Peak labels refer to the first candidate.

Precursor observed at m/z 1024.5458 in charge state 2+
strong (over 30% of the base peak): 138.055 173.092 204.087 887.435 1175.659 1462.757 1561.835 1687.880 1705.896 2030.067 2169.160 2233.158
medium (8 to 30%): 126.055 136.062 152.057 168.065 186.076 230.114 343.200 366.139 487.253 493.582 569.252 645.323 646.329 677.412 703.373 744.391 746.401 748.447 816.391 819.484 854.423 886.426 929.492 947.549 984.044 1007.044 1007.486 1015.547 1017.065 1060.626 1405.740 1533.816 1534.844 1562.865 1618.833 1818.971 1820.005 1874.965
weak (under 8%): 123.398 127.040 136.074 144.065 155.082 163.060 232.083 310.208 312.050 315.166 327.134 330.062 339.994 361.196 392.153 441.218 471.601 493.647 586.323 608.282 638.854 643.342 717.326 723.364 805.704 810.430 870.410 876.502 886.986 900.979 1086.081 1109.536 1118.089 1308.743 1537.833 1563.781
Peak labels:
| m/z | ion |
|---|---|
| 155.082 | y2-H2O |
| 173.092 | y2 |
| 230.114 | y3 |
| 315.166 | int. GSLG |
| 343.200 | y4 |
| 487.253 | y6 |
| 586.323 | y7 |
| 638.854 | b13(2+) |
| 643.342 | y8 |
| 703.373 | b14(2+) |
| 723.364 | b15-NH3(2+) |
| 748.447 | b8 |
| 819.484 | b9 |
| 900.979 | b19-H2O(2+) |
| 929.492 | b20-H2O(2+) |
| 947.549 | b10 |
| 1015.547 | parent-H2O(2+) |
| 1060.626 | b11 |
| 1175.659 | b12 |
| 1405.740 | b14 |
| 1462.757 | b15 |
| 1561.835 | b16 |
| 1618.833 | b17 |
| 1687.880 | b18-H2O |
| 1705.896 | b18 |
| 1818.971 | b19 |
Sequence: APGPGRLVAQLDTEGVGSLGPG (99%)
Molecular formula: C88H146N26O30
Theoretical neutral mass: 2047.0698 Da
Intensity explained: 36%
Bonds covered: 13 of 21
Protein: Immunoglobulin superfamily member 8 (IGSF8, Q969P0)
Location: 352-373
Species: Homo sapiens
Precursor neutral mass: 2047.077 Da

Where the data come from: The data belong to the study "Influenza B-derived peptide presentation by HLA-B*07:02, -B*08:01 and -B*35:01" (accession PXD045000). Organism of origin: Homo sapiens. Recorded for this sample: strain: C1R.B*35:01; material: B-lymphoblastoid cells; genotype: transfected with HLA-B*35:01; treatment: uninfected; extract: HLA class I peptides immunopurified with W6/32 antibody; fraction: pool 6. The samples were not digested with a protease. Mass spectrometer: Q Exactive.